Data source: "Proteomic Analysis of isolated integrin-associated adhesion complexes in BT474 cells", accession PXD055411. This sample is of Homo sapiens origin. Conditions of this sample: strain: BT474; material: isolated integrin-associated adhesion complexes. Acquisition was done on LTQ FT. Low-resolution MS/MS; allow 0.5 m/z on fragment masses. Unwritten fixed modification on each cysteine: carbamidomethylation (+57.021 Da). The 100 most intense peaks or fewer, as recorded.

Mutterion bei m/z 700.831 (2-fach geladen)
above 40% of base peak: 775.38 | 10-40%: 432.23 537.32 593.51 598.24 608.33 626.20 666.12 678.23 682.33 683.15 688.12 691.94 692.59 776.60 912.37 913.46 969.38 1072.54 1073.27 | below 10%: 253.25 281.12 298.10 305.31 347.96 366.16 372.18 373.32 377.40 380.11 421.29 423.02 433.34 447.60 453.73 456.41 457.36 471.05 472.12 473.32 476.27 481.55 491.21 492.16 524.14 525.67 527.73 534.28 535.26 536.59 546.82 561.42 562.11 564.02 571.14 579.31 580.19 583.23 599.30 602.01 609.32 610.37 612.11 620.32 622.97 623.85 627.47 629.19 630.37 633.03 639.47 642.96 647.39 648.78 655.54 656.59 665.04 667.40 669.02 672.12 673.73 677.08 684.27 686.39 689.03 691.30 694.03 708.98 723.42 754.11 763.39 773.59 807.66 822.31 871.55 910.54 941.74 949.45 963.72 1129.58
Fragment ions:
m/z 432.23: y3
m/z 579.31: y4
m/z 678.23: y5
m/z 775.38: y6
m/z 912.37: y7
m/z 1072.54: y8
m/z 593.51: y9²⁺
m/z 626.20: b6
m/z 723.42: b7
m/z 822.31: b8
m/z 969.38: b9
m/z 1129.58: b10
m/z 608.33: b6-H2O
m/z 598.24: a6
m/z 691.94: parent-H2O²⁺
m/z 692.59: parent-NH3²⁺
m/z 433.34: y3 iso1
m/z 609.32: b6-H2O iso1
m/z 913.46: y7 iso1
Top hit: SGAICHPVFCPR
Reliability: 0.99
Also possible: none
Modifications: only the fixed ones
Chemical formula: C60H93N19O16S2
Intensity explained: 45%
Order not shown by the fragments: S1-A3, P11-R12